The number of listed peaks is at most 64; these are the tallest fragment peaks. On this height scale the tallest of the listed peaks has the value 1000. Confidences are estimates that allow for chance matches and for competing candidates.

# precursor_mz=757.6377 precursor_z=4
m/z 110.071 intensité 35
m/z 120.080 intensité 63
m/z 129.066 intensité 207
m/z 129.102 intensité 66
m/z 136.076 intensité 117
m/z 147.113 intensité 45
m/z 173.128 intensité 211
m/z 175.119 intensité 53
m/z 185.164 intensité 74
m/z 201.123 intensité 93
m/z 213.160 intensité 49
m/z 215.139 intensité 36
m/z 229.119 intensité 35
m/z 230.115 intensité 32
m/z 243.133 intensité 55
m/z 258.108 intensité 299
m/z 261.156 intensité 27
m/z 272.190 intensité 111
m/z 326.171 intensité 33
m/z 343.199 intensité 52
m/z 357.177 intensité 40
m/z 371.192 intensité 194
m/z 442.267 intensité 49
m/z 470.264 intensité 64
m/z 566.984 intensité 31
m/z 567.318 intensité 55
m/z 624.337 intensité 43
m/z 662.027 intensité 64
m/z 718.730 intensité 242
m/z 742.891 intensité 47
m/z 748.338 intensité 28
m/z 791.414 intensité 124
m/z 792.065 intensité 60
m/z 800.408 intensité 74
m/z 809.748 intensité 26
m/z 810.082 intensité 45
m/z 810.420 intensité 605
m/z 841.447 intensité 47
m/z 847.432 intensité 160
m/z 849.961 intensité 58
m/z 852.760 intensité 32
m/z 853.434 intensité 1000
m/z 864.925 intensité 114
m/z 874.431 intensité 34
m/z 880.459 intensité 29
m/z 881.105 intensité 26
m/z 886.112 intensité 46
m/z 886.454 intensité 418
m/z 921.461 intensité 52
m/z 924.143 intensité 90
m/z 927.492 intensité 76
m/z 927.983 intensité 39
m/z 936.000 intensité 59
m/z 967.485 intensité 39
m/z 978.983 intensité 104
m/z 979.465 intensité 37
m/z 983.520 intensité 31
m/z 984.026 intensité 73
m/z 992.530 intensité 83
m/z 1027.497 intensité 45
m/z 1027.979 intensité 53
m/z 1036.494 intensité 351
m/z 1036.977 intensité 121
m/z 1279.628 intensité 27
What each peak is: {"175.119": "y1", "272.190": "y4++", "849.961": "y14++", "566.984": "y14+++", "936.000": "y16++", "624.337": "y16+++", "992.530": "y17++", "662.027": "y17+++", "718.730": "y19+++", "791.414": "y21+++", "810.420": "y22+++", "1279.628": "y23++", "853.434": "y23+++", "886.454": "y24+++", "924.143": "y25+++", "129.066": "b2", "258.108": "b3", "371.192": "b4", "470.264": "b5", "1036.977": "b20++", "881.105": "b25+++", "841.447": "y14-NH3++", "927.492": "y16-NH3++", "983.520": "y17-H2O++", "984.026": "y17-NH3++", "1027.979": "b20-H2O++", "230.115": "a3", "343.199": "a4", "442.267": "a5", "173.128": "int LS-CO", "185.164": "int LV-CO", "201.123": "int LS", "213.160": "int LV", "215.139": "int EL-CO", "229.119": "int VE", "243.133": "int EL", "120.080": "F immonium", "567.318": "y14+++ iso1"}
Plausible peptides:
  GAELVEGCDGILGDNFRPTQPLSDRVIR, 99%
Molecular formula: C129H211N39O43S | Explained intensity: 74% | Observed mass: 3026.522 Da

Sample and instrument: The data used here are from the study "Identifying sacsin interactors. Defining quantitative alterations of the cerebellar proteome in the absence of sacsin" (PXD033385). The study covers Homo sapiens and Mus musculus. The sample: strain: C57BL/6; material: cerebellum; genotype: wild type; extract: whole tissue lysate (8 M urea); method: Orbitrap Exploris 480. Proteolysis: trypsin. Peptide fragmentation: HCD.